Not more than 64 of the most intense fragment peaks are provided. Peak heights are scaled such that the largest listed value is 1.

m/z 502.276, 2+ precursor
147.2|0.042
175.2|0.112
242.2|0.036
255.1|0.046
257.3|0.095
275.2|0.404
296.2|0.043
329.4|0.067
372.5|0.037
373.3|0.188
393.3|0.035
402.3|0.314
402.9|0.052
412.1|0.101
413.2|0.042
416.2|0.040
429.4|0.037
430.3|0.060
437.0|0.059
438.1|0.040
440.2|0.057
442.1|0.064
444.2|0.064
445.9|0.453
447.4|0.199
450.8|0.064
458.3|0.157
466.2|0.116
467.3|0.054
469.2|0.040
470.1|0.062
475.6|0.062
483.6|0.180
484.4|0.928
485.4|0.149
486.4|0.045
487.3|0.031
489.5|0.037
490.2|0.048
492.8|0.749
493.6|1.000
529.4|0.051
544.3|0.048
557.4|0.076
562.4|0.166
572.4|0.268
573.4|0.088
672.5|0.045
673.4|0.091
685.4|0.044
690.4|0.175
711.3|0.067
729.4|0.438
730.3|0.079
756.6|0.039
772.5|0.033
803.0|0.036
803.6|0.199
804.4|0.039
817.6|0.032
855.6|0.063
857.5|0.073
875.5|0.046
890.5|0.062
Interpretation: LSLQDGDKK
Est. probability: 99%
PTMs: none | Chemical formula: C42H74N12O16 | Theoretical neutral mass: 1002.5346 Da | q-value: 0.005 | Stretches of unproven order: G6-D7
Labelled peaks:
- 147.2: y1
- 275.2: y2
- 447.4: y4
- 562.4: y5
- 690.4: y6
- 803.6: y7
- 402.3: y7(2+)
- 890.5: y8
- 445.9: y8(2+)
- 557.4: b5
- 729.4: b7
- 857.5: b8
- 257.3: y2-18
- 373.3: y3-17
- 430.3: y4-17
- 544.3: y5-18
- 672.5: y6-18
- 673.4: y6-17
- 296.2: b3-18
- 711.3: b7-18
- 529.4: a5
- 493.6: parent-18(2+)
- 730.3: b7+i
- 804.4: y7+i

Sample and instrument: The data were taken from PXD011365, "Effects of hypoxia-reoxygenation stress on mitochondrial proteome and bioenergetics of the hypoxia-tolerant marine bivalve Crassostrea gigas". Sample source (organism): Magallana gigas. Sample conditions: material: gill mitochondria. Digest: trypsin. Precursor fragmentation: CID. Fragments were measured at unit resolution, so match them within 0.5 m/z.